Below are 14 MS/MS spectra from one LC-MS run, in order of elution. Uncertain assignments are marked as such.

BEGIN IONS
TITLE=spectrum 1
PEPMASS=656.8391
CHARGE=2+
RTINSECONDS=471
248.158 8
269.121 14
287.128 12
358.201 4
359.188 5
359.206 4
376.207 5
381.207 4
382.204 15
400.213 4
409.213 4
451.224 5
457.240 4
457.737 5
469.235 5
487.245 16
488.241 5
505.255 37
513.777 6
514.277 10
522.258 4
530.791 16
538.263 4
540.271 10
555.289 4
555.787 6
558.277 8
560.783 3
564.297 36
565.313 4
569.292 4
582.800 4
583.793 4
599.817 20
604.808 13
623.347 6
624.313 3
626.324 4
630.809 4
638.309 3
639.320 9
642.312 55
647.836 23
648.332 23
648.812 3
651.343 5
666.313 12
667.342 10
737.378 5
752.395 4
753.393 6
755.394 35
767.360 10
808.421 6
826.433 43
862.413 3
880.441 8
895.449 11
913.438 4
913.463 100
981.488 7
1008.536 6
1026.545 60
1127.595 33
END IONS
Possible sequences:
#1 NATLSALHEQTK (prob. 99%)
Peaks accounted for: y2 = 248.158, b3-H2O = 269.121, b3 = 287.128, y3-H2O = 358.201, y3-NH3 = 359.188, b4-H2O = 382.204, b4 = 400.213, SALH internal = 409.213, ALHE internal = 451.224, y8²⁺ = 457.240, b9²⁺ = 469.235, b5 = 487.245, y4 = 505.255, y9²⁺ = 513.777, b6-H2O = 540.271, y10-H2O²⁺ = 555.289, y10-NH3²⁺ = 555.787, b6 = 558.277, y10²⁺ = 564.297, y11²⁺ = 599.817, y5 = 642.312, parent-H2O²⁺ = 647.836, parent-H2O²⁺ iso1 = 648.332, y6-H2O = 737.378, y6 = 755.394, b8 = 808.421, y7 = 826.433, y8-H2O = 895.449, y8 = 913.463, y9-H2O = 1008.536, y9 = 1026.545, y10 = 1127.595

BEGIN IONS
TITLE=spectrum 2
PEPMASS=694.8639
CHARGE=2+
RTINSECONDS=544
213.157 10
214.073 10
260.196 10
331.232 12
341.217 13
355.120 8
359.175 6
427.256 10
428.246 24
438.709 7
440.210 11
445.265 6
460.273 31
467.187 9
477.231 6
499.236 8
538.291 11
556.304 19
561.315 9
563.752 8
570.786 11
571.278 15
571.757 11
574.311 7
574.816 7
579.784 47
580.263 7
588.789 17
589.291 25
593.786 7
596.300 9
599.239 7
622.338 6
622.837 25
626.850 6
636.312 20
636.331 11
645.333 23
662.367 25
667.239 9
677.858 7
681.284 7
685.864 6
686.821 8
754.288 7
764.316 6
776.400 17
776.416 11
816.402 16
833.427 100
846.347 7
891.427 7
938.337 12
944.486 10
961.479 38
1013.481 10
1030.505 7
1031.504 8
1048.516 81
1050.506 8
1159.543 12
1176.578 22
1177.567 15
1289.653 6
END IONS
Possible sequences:
#1 VLQSQGNTTEAIK (prob. 99%)
Peaks accounted for: b2 = 213.157, y2 = 260.196, y3 = 331.232, b3 = 341.217, b4 = 428.246, y4 = 460.273, b5-H2O = 538.291, b5 = 556.304, y5 = 561.315, y11-H2O²⁺ = 579.784, y11²⁺ = 588.789, b6-NH3 = 596.300, y12-H2O²⁺ = 636.331, y12²⁺ = 645.333, y6 = 662.367, parent-H2O²⁺ = 685.864, y7 = 776.416, y8-NH3 = 816.402, y8 = 833.427, y9 = 961.479, y10-H2O = 1030.505, y10-NH3 = 1031.504, y10 = 1048.516, y11-NH3 = 1159.543, y11 = 1176.578, y12 = 1289.653

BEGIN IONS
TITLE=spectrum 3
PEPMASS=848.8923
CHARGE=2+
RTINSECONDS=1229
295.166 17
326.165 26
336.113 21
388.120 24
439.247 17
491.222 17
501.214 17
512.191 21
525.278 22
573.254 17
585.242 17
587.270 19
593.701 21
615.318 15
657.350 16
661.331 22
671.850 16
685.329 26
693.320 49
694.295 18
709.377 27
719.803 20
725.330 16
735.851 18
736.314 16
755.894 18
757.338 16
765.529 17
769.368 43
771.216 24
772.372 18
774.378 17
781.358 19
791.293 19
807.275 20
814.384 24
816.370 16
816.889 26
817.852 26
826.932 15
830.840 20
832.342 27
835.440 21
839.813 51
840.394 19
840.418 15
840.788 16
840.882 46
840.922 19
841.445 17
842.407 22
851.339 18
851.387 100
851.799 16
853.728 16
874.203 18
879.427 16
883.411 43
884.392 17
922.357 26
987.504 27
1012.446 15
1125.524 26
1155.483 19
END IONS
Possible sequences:
#1 ALEEELENPM[+15.9949]NVHR (prob. 60%)
Peaks accounted for: y4 = 525.278, b6 = 685.329, y6 = 769.368, b7 = 814.384, parent-CH4SO²⁺ = 816.889, parent-NH3²⁺ = 840.394, y7 = 883.411, y8 = 1012.446, y9 = 1125.524, b10-NH3 = 1155.483

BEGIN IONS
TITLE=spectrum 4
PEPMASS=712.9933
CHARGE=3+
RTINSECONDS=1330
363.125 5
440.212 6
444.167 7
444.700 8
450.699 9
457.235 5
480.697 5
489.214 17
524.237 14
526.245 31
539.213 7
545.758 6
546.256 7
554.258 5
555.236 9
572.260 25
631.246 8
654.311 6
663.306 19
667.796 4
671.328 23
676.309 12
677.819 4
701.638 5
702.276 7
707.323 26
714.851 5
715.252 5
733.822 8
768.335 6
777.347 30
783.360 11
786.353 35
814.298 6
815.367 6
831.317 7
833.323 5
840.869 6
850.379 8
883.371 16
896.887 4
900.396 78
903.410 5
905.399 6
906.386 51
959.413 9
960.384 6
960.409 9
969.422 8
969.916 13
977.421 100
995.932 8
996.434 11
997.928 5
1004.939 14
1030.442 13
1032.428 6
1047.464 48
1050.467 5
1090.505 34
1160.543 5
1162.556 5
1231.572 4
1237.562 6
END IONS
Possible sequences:
#1 KAEQDVDNFLAENHSYEK (prob. 99%)
Peaks accounted for: b4-NH3 = 440.212, AEQD internal = 444.167, b8²⁺ = 450.699, b4 = 457.235, y8-NH3²⁺ = 480.697, y8²⁺ = 489.214, b9²⁺ = 524.237, y4 = 526.245, y9²⁺ = 545.758, y9²⁺ iso1 = 546.256, b5-H2O = 554.258, b5-NH3 = 555.236, b5 = 572.260, y5 = 663.306, y11-NH3²⁺ = 667.796, b6 = 671.328, y11²⁺ = 676.309, parent-NH3³⁺ = 707.323, y12²⁺ = 733.822, b7-H2O = 768.335, y6 = 777.347, y13²⁺ = 783.360, b7 = 786.353, y14²⁺ = 840.869, b8-NH3 = 883.371, b8 = 900.396, y7 = 906.386, y8-H2O = 959.413, y8-NH3 = 960.384, y16-H2O²⁺ = 960.409, y16²⁺ = 969.422, y16²⁺ iso1 = 969.916, y8 = 977.421, b17²⁺ = 995.932, y17-NH3²⁺ = 996.434, y17²⁺ = 1004.939, b9-NH3 = 1030.442, b9 = 1047.464, y9 = 1090.505, b10 = 1160.543, b11 = 1231.572, y10 = 1237.562

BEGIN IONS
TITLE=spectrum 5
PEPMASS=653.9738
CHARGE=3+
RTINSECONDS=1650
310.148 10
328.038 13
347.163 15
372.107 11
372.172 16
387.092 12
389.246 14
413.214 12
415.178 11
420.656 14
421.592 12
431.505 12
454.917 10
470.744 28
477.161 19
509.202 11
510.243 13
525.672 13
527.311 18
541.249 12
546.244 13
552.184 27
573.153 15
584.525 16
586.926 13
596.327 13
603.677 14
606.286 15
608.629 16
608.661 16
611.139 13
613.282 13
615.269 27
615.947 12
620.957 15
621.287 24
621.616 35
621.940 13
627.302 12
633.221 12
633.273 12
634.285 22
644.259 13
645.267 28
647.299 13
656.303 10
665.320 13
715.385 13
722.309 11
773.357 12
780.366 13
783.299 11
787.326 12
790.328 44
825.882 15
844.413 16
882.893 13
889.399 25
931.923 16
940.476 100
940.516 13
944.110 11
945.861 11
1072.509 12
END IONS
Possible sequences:
#1 VPDSFSQQMPETSHLTR (prob. 60%)
Peaks accounted for: y3 = 389.246, y7-H2O²⁺ = 413.214, y8²⁺ = 470.744, b6-H2O = 615.269, y16³⁺ = 620.957, y16³⁺ iso1 = 621.287, y16³⁺ iso2 = 621.616, b8 = 889.399, y8 = 940.476

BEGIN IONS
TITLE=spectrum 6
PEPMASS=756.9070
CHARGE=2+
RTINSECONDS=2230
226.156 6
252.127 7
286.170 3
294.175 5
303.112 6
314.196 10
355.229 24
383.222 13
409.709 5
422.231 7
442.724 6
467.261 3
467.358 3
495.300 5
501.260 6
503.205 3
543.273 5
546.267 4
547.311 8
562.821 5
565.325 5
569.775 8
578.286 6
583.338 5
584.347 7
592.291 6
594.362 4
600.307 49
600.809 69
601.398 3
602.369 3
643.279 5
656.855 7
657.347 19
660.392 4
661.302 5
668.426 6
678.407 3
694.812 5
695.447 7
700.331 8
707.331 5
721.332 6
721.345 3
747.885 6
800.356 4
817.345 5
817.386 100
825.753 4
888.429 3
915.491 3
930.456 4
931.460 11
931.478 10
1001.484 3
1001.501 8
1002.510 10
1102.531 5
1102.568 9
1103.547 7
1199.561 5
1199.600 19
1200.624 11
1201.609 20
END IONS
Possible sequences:
#1 TVLPTALPSSFSHR (prob. 90%)
Peaks accounted for: y9²⁺ = 501.260, y10-NH3²⁺ = 543.273, y4 = 546.267, b6-H2O = 565.325, b6 = 583.338, y11²⁺ = 600.307, y11²⁺ iso1 = 600.809, PSSFSH internal = 643.279, y12²⁺ = 656.855, b7-H2O = 678.407, parent-H2O²⁺ = 747.885, y7-NH3 = 800.356, y7 = 817.386, y8 = 930.456, y9 = 1001.501, y9 iso1 = 1002.510, y10 = 1102.568, y11 = 1199.600

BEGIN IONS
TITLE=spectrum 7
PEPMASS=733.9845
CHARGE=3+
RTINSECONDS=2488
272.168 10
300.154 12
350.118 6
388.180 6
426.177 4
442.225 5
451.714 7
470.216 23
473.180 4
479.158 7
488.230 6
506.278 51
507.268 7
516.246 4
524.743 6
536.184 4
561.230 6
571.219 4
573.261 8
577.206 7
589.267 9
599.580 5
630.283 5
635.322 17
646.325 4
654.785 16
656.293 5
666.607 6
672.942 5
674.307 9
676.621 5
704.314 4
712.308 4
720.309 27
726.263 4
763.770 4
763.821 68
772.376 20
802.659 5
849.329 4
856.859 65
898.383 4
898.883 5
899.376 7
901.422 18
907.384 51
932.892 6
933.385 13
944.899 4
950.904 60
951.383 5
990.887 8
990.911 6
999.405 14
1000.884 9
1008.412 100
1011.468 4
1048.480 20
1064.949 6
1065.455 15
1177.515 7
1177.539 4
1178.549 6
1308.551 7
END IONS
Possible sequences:
#1 ALDSTWSMMEFEHEPHPR (prob. 99%)
Peaks accounted for: y2 = 272.168, b3 = 300.154, SMM internal = 350.118, b5-H2O = 470.216, SMME internal = 479.158, b5 = 488.230, y4 = 506.278, y8²⁺ = 524.743, y9²⁺ = 589.267, y5 = 635.322, y10²⁺ = 654.785, b6-H2O = 656.293, b6 = 674.307, y11²⁺ = 720.309, y12²⁺ = 763.821, y6 = 772.376, y13²⁺ = 856.859, y14-H2O²⁺ = 898.383, y14-H2O²⁺ iso1 = 898.883, y7 = 901.422, y14²⁺ = 907.384, y15²⁺ = 950.904, y16-H2O²⁺ = 999.405, y16²⁺ = 1008.412, y8 = 1048.480, y17²⁺ = 1064.949, y9 = 1177.515

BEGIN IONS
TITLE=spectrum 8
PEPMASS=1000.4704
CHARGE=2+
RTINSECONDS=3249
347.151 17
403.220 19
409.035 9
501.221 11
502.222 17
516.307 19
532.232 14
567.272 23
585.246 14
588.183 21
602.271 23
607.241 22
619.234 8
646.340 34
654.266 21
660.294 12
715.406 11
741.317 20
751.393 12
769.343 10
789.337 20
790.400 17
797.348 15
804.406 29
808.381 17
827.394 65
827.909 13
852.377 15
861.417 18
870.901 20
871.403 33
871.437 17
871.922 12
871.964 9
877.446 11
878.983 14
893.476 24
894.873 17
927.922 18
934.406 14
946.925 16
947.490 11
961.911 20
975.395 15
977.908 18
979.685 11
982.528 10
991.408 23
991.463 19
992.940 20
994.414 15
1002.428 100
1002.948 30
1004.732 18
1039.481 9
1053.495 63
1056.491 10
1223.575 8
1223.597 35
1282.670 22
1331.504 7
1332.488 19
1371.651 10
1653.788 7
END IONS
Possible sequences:
#1 TSASPGEFAVC[+57.0215]FTELQQK (prob. 90%)
Peaks accounted for: b4 = 347.151, y3 = 403.220, b6 = 501.221, PGEFA internal = 502.222, y4 = 516.307, y14²⁺ = 827.394, y15²⁺ = 870.901, y15²⁺ iso1 = 871.403, y7 = 893.476, parent-H2O²⁺ = 991.463, y8 = 1053.495, y10 = 1223.597, y14 = 1653.788

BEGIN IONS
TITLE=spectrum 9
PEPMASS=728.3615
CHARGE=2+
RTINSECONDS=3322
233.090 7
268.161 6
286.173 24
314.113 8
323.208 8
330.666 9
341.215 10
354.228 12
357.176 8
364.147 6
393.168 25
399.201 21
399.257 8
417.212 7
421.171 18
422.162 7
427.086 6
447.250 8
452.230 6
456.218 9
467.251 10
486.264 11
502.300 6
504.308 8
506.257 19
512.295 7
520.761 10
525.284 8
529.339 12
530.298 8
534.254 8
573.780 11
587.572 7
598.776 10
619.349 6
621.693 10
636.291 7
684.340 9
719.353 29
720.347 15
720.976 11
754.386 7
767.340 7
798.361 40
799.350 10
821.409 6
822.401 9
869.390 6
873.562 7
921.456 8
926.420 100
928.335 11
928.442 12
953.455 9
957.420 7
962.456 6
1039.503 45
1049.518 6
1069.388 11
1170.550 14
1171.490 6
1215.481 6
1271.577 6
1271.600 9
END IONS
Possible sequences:
#1 ALTMIGAYEIMDK (prob. 99%)
Peaks accounted for: b3-H2O = 268.161, b3 = 286.173, AYE internal = 364.147, b4-H2O = 399.201, b4 = 417.212, a5 = 502.300, y4 = 506.257, b5 = 530.298, y11²⁺ = 636.291, parent-H2O²⁺ = 719.353, y6 = 798.361, b8 = 821.409, y7 = 869.390, y8 = 926.420, y9 = 1039.503, y10 = 1170.550, y11 = 1271.600

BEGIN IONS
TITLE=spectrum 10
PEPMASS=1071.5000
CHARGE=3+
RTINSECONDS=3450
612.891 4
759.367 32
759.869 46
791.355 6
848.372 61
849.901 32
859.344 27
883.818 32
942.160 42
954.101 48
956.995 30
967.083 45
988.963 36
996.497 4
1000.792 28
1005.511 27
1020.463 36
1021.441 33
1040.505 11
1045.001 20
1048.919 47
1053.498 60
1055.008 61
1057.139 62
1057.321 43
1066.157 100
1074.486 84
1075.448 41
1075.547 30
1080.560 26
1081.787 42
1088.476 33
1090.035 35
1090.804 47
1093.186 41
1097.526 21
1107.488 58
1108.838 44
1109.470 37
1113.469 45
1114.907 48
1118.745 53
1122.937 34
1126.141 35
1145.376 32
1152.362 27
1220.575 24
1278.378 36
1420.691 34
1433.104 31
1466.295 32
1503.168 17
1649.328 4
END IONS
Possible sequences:
#1 TLPDKGEEAC[+57.0215]GYFLNPSLLSPEC[+57.0215]SPTTTK (prob. 60%)
Peaks accounted for: y14²⁺ = 759.367, y14²⁺ iso1 = 759.869, b14²⁺ = 791.355, b15²⁺ = 848.372, y9 = 1020.463, b19-NH3²⁺ = 1045.001, b19²⁺ = 1053.498, y10 = 1107.488, y11 = 1220.575, y13 = 1420.691

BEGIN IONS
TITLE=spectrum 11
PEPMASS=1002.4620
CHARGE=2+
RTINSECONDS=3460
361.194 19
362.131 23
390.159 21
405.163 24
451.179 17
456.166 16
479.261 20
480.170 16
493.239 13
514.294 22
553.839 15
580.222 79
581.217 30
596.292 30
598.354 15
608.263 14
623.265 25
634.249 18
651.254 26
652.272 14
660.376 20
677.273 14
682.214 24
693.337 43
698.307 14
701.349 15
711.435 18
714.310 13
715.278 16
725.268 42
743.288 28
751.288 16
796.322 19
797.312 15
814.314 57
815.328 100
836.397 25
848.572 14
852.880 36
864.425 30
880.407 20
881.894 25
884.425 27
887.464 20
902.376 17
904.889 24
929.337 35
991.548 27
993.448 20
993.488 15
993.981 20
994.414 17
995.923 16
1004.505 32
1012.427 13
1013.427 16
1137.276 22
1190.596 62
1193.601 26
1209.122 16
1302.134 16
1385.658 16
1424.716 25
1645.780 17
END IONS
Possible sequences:
#1 YSEAEYAPPIYIAEMEK (prob. 90%)
Peaks accounted for: b3-H2O = 362.131, b4 = 451.179, b5 = 580.222, b6-H2O = 725.268, b6 = 743.288, b7-H2O = 796.322, b7 = 814.314, parent-H2O²⁺ = 993.448, y10 = 1190.596, y12 = 1424.716

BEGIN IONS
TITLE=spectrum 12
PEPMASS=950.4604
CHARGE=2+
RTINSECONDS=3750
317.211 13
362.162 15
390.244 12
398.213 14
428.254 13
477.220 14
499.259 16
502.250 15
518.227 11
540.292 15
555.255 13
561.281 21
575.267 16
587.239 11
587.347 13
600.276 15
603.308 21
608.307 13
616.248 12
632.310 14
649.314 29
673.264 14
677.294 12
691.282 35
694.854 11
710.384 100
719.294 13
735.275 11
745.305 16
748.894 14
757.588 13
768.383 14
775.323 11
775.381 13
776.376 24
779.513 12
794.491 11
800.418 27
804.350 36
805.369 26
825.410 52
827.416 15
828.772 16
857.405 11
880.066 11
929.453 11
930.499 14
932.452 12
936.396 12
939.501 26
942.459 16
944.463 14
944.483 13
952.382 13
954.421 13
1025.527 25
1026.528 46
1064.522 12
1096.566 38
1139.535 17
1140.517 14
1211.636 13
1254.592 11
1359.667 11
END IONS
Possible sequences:
#1 GLC[+57.0215]SSWLASLDPGQGPVR (prob. 90%)
Peaks accounted for: y4 = 428.254, b6-H2O = 673.264, b6 = 691.282, y7 = 710.384, y15-H2O²⁺ = 776.376, b7 = 804.350, y8 = 825.410, b8-H2O = 857.405, y10 = 1025.527, y11 = 1096.566

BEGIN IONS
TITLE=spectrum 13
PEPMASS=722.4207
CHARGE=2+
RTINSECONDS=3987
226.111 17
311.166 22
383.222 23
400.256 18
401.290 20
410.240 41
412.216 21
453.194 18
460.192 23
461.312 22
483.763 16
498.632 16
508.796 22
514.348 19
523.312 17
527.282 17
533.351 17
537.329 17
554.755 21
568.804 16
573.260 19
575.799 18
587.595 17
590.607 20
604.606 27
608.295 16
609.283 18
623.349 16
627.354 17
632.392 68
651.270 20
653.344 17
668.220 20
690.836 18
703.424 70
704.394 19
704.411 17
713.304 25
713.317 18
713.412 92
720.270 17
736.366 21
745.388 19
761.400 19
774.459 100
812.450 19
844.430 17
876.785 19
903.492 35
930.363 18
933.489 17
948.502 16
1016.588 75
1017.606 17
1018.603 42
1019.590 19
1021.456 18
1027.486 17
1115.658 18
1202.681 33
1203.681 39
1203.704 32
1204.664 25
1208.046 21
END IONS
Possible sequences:
#1 QISVLEAATASILK (prob. 90%)
Peaks accounted for: b3-H2O = 311.166, b4-H2O = 410.240, y10²⁺ = 508.796, b5-H2O = 523.312, y6 = 632.392, b6-NH3 = 653.344, y7 = 703.424, parent-H2O²⁺ = 713.412, y8 = 774.459, b8 = 812.450, y9 = 903.492, y10 = 1016.588, y11 = 1115.658, y12 = 1202.681, y12 iso1 = 1203.681

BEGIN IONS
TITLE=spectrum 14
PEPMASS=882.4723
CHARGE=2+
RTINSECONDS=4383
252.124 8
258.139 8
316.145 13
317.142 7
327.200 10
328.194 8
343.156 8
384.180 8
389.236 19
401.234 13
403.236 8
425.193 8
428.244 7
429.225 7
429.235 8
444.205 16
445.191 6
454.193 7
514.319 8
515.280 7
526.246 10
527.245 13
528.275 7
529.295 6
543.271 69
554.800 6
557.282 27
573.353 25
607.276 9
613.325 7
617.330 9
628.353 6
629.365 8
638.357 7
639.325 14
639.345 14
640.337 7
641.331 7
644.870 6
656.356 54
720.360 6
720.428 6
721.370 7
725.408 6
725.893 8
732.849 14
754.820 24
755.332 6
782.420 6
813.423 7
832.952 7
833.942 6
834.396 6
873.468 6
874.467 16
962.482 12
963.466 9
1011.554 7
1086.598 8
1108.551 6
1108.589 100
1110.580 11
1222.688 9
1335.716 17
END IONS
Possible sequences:
#1 VTDINLPQYFAIIEK (prob. 99%)
Peaks accounted for: y2-H2O = 258.139, b3 = 316.145, DIN internal = 343.156, y3 = 389.236, a4 = 401.234, b4 = 429.235, TDIN internal = 444.205, a5 = 515.280, b5-NH3 = 526.246, b5 = 543.271, y9²⁺ = 554.800, y5 = 573.353, b6-H2O = 638.357, b6-NH3 = 639.325, b6 = 656.356, y6 = 720.428, y13²⁺ = 782.420, y14²⁺ = 832.952, parent-H2O²⁺ = 873.468, y8 = 1011.554, y9 = 1108.589, y11 = 1335.716

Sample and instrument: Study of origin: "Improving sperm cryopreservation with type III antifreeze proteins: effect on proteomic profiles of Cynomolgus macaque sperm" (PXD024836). Sample conditions: organism: Macaca fascicularis; material: sperm. Digest: trypsin. Recorded on timsTOF Pro.